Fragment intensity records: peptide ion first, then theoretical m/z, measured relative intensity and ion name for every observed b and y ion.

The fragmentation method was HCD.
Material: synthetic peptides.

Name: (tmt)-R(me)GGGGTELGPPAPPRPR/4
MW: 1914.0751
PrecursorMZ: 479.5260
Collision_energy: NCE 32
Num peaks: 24
175.119 2 y1
272.172 2 y2
296.512 2 y8^3
311.693 18 y5^2
314.690 1 b5^2
365.214 3 b6^2
395.738 6 y7^2
429.735 36 b7^2
444.264 13 y8^2
472.775 22 y9^2
486.277 12 b8^2
514.788 100 b9^2
525.326 6 y4
529.317 11 y10^2
548.644 1 b15^3
563.314 5 b10^2
593.838 2 y11^2
611.841 2 b11^2
622.378 16 y5
647.359 6 b12^2
693.415 3 y6
790.468 8 y7
858.463 3 b7
1028.569 2 b9

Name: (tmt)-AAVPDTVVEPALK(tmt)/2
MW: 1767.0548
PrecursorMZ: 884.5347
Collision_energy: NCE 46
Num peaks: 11
301.207 73 b1
372.244 100 b2
376.276 20 y1
471.313 31 b3
489.360 10 y2
560.397 4 y3
657.450 19 y4
683.393 10 b5
784.440 5 b6
786.492 2 y5
883.509 2 b7

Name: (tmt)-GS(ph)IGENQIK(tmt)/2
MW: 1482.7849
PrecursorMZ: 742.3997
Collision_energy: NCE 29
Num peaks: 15
287.192 30 b1
376.276 100 y1
454.190 35 b2
489.360 28 y2
567.274 5 b3
617.418 17 y3
624.296 9 b4
731.461 37 y4
753.338 17 b5
860.504 7 y5
867.381 6 b6
917.525 42 y6
995.440 9 b7
1030.609 41 y7
1108.524 10 b8

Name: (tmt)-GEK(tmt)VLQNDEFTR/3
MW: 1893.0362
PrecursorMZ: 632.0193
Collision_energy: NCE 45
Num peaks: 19
175.119 100 y1
276.167 12 y2
287.192 14 b1
387.250 23 b3^2
416.234 25 b2
423.235 25 y3
436.784 39 b4^2
493.326 36 b5^2
552.278 67 y4
557.355 20 b6^2
614.377 15 b7^2
667.305 10 y5
671.890 44 b8^2
736.411 7 b9^2
773.492 7 b3
781.348 10 y6
909.406 10 y7
1022.490 14 y8
1121.559 9 y9